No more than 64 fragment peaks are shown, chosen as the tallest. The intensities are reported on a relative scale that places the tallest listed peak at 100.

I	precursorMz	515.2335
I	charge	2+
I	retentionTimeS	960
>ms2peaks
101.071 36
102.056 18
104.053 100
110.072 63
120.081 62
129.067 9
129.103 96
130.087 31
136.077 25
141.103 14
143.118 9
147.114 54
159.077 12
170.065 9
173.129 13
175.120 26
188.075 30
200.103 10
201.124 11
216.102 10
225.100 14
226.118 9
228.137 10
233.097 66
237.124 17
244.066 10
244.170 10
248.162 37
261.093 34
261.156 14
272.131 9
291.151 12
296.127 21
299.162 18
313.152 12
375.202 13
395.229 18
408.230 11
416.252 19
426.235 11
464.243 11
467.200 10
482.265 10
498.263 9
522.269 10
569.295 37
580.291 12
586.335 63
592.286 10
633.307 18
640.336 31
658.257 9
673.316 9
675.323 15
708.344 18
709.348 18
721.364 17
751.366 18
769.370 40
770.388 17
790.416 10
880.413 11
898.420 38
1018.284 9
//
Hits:
1. MEEASSFTK: very strong, 99%
Error: +3.9 ppm | Matched intensity: 50% | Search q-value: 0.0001 | Organism: Saccharomyces cerevisiae | Observed mass: 1028.452 Da
Explained peaks:
ion	m/z
imm E	102.06
imm M	104.05
imm F	120.08
y1-H2O+	129.10
y1-NH3+	130.09
y1+	147.11
internal-AS	159.08
a2+	233.10
y2+	248.16
b2+	261.09
y3+	395.23
y4-H2O+	464.24
y4+	482.27
y5+	569.30
y6+	640.34
y7-H2O+	751.37
y7+	769.37
y8-H2O+	880.41
y8+	898.42
Probable co-eluting peptide: LSHNQQLAQFNNK, charge 3, m/z 514.60; its peaks: b2+ 201.12, y2+ 261.16, y3+ 375.20, y4+ 522.27, b5+ 580.29, b6+ 708.34, y6+ 721.36

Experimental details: The sample comes from Saccharomyces cerevisiae. Sample conditions: material: mitochondria; genotype: fmp40 deletion; method: Orbitrap Exploris 480, DDA positive mode. Digestion protease: trypsin. Peptide fragmentation: HCD.